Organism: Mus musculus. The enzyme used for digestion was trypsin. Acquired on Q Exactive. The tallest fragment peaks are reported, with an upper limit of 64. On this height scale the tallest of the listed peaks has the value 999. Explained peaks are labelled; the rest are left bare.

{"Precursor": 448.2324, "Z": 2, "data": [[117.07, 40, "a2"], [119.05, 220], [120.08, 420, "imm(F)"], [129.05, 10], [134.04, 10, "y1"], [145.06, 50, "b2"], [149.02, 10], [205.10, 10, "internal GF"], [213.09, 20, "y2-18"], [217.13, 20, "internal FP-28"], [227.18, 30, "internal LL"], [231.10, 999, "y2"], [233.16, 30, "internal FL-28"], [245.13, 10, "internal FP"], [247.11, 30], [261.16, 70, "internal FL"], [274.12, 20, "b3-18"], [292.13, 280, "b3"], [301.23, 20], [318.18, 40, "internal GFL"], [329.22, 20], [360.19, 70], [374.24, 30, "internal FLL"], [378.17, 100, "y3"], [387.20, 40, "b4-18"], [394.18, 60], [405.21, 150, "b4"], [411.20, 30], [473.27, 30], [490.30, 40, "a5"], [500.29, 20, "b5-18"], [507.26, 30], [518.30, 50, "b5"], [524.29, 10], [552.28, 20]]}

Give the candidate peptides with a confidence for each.
SGFLLFPD
Confidence: confident
Runners-up: n/a

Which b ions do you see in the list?
b2, b3, b4 and b5.

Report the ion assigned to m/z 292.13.
The peak at m/z 292.13 comes from b3, that is, the first 3 residues (SGF), charge 1+.

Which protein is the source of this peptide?
Complement C1q subcomponent subunit C (C1qc, Q02105), residues 239 to 246 (not unique: other genes encoding it, 1).